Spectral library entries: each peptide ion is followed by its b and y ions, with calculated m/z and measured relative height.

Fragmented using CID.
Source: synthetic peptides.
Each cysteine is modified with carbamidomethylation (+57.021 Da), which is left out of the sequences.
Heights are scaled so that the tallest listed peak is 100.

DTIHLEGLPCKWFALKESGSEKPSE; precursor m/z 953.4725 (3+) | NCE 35
332.145|14 y(3)
460.240|6 y(4)
467.225|13 b(4)
488.759|1 b(9)²⁺
539.257|1 y(10)²⁺
580.309|13 b(5)
589.283|2 y(5)
631.317|1 y(12)²⁺
676.315|3 y(6)
704.851|1 y(13)²⁺
709.352|17 b(6)
725.861|5 b(12)²⁺
733.336|9 y(7)
766.373|15 b(7)
797.891|4 y(14)²⁺
799.395|5 b(13)²⁺
820.368|14 y(8)
834.914|3 b(14)²⁺
861.938|9 y(15)²⁺
879.457|47 b(8)
891.456|7 b(15)²⁺
941.954|5 y(16)²⁺
976.510|1 b(9)
990.480|41 y(17)²⁺
1020.025|11 b(17)²⁺
1047.022|5 y(18)²⁺
1063.541|10 b(18)²⁺
1075.533|43 y(19)²⁺
1077.506|20 y(10)
1092.051|3 b(19)²⁺
1135.567|5 b(20)²⁺
1136.541|4 b(10)
1140.054|41 y(20)²⁺
1190.590|9 y(11)
1196.596|38 y(21)²⁺
1200.089|20 b(21)²⁺
1261.627|9 y(12)
1264.635|100 b(11)
1265.126|65 y(22)²⁺
1312.662|1 b(23)²⁺
1408.695|6 y(13)
1594.775|3 y(14)
1597.783|2 b(13)
1668.820|2 b(14)
1781.904|2 b(15)

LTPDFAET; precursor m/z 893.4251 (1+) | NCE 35
467.214|2 y(4)
574.287|8 b(5)
645.324|16 b(6)
679.293|100 y(6)
774.367|46 b(7)
780.341|3 y(7)

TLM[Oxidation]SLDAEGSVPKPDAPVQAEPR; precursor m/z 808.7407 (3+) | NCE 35
272.172|3 y(2)
362.174|2 b(3)
398.719|2 y(7)²⁺
401.214|2 y(3)
449.206|1 b(4)
472.251|2 y(4)
540.278|7 y(10)²⁺
562.291|5 b(5)
600.310|2 y(5)
604.325|3 y(11)²⁺
652.852|55 y(12)²⁺
673.337|2 b(13)²⁺
677.317|5 b(6)
699.378|2 y(6)
702.386|17 y(13)²⁺
721.863|1 b(14)²⁺
745.902|7 y(14)²⁺
748.355|3 b(7)
774.412|32 y(15)²⁺
779.377|3 b(15)²⁺
796.431|13 y(7)
838.934|13 y(16)²⁺
867.468|5 y(8)
874.452|23 y(17)²⁺
877.397|8 b(8)
931.966|100 y(18)²⁺
934.419|4 b(9)
988.508|21 y(19)²⁺
1012.504|28 b(20)²⁺
1021.451|4 b(10)
1032.024|72 y(20)²⁺
1077.025|2 b(21)²⁺
1079.548|15 y(10)
1105.542|98 y(21)²⁺
1120.519|8 b(11)
1125.552|1 b(22)²⁺
1304.696|2 y(12)

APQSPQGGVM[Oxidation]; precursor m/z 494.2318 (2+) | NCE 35
166.053|42 y(1)
265.122|10 y(2)
297.156|5 b(3)
322.143|9 y(3)
379.165|40 y(4)
384.188|53 b(4)
481.241|4 b(5)
507.223|2 y(5)
604.276|68 y(6)
609.299|42 b(6)
666.321|13 b(7)
691.308|14 y(7)
723.342|11 b(8)
822.410|100 b(9)

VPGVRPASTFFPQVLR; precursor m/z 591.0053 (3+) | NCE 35
197.128|1 b(2)
288.203|1 y(2)
306.695|36 y(5)²⁺
380.229|21 y(6)²⁺
387.271|4 y(3)
433.248|4 b(9)²⁺
453.763|3 y(7)²⁺
506.782|27 b(10)²⁺
515.330|6 y(4)
580.317|38 b(11)²⁺
612.383|100 y(5)
628.843|3 b(12)²⁺
692.872|3 b(13)²⁺
709.899|4 y(12)²⁺
742.406|3 b(14)²⁺
759.451|26 y(6)
764.441|1 b(8)
787.944|64 y(14)²⁺
798.948|3 b(15)²⁺
836.470|27 y(15)²⁺
865.489|8 b(9)
906.520|5 y(7)
1012.557|14 b(10)
1159.626|9 b(11)

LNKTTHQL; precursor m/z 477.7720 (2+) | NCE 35
228.134|17 b(2)
260.160|12 y(2)
348.195|5 b(6)²⁺
356.229|14 b(3)
364.208|17 y(6)²⁺
397.219|26 y(3)
412.225|100 b(7)²⁺
421.230|69 y(7)²⁺
457.277|12 b(4)
498.267|14 y(4)
558.325|5 b(5)
599.315|48 y(5)
695.383|40 b(6)
727.410|48 y(6)
841.453|5 y(7)

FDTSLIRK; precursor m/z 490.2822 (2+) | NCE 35
147.113|2 y(1)
263.103|17 b(2)
265.195|2 y(4)²⁺
303.214|8 y(2)
308.711|3 y(5)²⁺
359.235|100 y(6)²⁺
364.150|6 b(3)
416.298|31 y(3)
417.229|10 b(7)²⁺
451.182|5 b(4)
529.382|20 y(4)
564.266|3 b(5)
616.414|26 y(5)
717.462|33 y(6)
832.489|7 y(7)
833.452|11 b(7)